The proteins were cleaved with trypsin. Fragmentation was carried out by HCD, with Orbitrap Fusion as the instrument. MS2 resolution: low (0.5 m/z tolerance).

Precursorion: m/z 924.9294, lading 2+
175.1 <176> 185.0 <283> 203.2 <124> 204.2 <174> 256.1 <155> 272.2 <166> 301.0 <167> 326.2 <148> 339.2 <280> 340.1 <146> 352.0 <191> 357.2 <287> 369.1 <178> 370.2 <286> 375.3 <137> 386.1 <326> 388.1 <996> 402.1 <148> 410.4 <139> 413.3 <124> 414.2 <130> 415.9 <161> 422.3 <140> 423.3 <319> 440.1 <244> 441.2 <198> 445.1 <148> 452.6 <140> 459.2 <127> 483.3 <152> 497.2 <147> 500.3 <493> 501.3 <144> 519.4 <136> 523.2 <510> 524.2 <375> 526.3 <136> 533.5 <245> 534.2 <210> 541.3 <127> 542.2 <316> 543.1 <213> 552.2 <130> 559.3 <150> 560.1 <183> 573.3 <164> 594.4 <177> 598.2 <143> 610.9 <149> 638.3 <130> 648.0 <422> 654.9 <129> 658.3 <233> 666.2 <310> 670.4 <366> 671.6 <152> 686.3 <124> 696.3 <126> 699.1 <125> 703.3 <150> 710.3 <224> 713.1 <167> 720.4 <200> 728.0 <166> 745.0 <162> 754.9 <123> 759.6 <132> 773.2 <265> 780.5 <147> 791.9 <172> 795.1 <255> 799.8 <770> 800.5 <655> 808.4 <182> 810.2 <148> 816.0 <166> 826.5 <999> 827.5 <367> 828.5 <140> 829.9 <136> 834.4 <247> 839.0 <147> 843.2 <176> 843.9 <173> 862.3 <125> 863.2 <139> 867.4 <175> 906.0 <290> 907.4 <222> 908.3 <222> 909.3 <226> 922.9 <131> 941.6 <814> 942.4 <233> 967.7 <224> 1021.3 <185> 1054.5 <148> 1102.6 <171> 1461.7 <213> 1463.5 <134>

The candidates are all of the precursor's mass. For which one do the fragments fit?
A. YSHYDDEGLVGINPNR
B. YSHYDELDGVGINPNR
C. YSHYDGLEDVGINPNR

Candidate B. Ion types: b and y; matched: 12 for A, 17 for B and 12 for C.

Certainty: 0.99
Peak assignments:
175.1  y1
386.1  y3
500.3  y4
670.4  y6
826.5  y8
941.6  y9
1054.5  y10
1461.7  y13
799.8  y14²⁺
388.1  b3
666.2  b5
795.1  b6
908.3  b7
1463.5  b13
369.1  y3-NH3
370.2  b3-H2O
648.0  b5-H2O
523.2  a4
501.3  y4 M+1
671.6  y6 M+1
827.5  y8 M+1
942.4  y9 M+1